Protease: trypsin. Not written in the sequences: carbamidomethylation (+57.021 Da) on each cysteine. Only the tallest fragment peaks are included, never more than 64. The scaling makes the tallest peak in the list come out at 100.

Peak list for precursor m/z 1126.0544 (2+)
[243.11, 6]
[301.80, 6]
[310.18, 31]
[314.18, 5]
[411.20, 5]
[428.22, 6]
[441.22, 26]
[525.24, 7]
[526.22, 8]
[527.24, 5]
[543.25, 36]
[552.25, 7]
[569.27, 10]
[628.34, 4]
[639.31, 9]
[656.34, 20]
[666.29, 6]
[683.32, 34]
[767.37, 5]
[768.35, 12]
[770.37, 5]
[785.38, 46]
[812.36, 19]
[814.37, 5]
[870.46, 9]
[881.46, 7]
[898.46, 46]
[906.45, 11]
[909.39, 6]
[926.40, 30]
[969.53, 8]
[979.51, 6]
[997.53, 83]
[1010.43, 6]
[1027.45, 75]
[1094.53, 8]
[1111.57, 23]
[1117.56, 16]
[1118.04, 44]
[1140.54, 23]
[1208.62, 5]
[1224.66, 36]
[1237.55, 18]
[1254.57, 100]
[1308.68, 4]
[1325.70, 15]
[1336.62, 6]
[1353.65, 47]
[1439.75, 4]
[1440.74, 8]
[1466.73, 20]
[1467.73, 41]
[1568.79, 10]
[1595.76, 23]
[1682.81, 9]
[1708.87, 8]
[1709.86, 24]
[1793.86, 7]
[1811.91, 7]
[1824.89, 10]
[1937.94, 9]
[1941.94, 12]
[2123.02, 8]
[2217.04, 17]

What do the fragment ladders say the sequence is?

Given a precursor m/z of 1126.0544 and a charge of 2+, the neutral mass equals 2250.094 Da.

y fragments, read from the C-terminus, starting with one water and one proton (19.018):
y2 310.18: +291.16 = possibly K + Y (order not shown)
y3 441.22: +131.04 = M
y4 569.27: +128.05 = Q
y5 683.32: +114.05 = N
y6 812.36: +129.04 = E
y7 926.40: +114.04 = N
y8 1027.45: +101.05 = T
y9 1140.54: +113.09 = L/I
y10 1254.57: +114.03 = N
y11 1353.65: +99.08 = V
y12 1466.73: +113.08 = L/I
y13 1595.76: +129.03 = E
The last y ion falls 655.34 short of MH+, which corresponds to a stretch that the mass alone does not identify

Here is the b series, read from the N-terminus and starting from a proton (1.007):
b(n) 314.18: +313.17 = a stretch that the mass alone does not identify
b(n) 428.22: +114.04 = N
b(n) 543.25: +115.03 = D
b(n) 656.34: +113.09 = L/I
b(n) 785.38: +129.04 = E
b(n) 898.46: +113.08 = L/I
b(n) 997.53: +99.07 = V
b(n) 1111.57: +114.04 = N
b(n) 1224.66: +113.09 = L/I
b(n) 1325.70: +101.04 = T
b(n) 1439.75: +114.05 = N
b(n) 1568.79: +129.04 = E
b(n) 1941.94: +373.15 = a stretch that the mass alone does not identify
End of the b ladder to MH+ - H2O: 291.15 = possibly K + Y (order not shown)

Together the steps give (313.17 Da)NDLELVNLTNENQM(291.16 Da), with each open stretch written as its mass. L = Leu or Ile.

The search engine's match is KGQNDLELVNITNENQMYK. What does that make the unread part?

313.17 = KGQ (calculated 313.175)
291.16 = YK (calculated 291.158)
The peptide's calculated mass is 2250.095 Da.

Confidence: 99%
Fragment ions: [(243.11, "int(QN)"), (310.18, "y2"), (314.18, "b3"), (411.20, "b4-NH3"), (428.22, "b4"), (441.22, "y3"), (525.24, "b5-H2O"), (526.22, "b5-NH3"), (543.25, "b5"), (552.25, "y4-NH3"), (569.27, "y4"), (628.34, "a6"), (639.31, "b6-NH3"), (656.34, "b6"), (666.29, "y5-NH3"), (683.32, "y5"), (767.37, "b7-H2O"), (768.35, "b7-NH3"), (785.38, "b7"), (812.36, "y6"), (898.46, "b8"), (926.40, "y7"), (969.53, "a9"), (979.51, "b9-H2O"), (997.53, "b9"), (1010.43, "y8-NH3"), (1027.45, "y8"), (1111.57, "b10"), (1140.54, "y9"), (1224.66, "b11"), (1237.55, "y10-NH3"), (1254.57, "y10"), (1308.68, "b12-NH3"), (1325.70, "b12"), (1336.62, "y11-NH3"), (1353.65, "y11"), (1439.75, "b13"), (1466.73, "y12"), (1568.79, "b14"), (1595.76, "y13"), (1708.87, "y14"), (1793.86, "b16-NH3"), (1937.94, "y16"), (1941.94, "b17"), (2123.02, "y18")]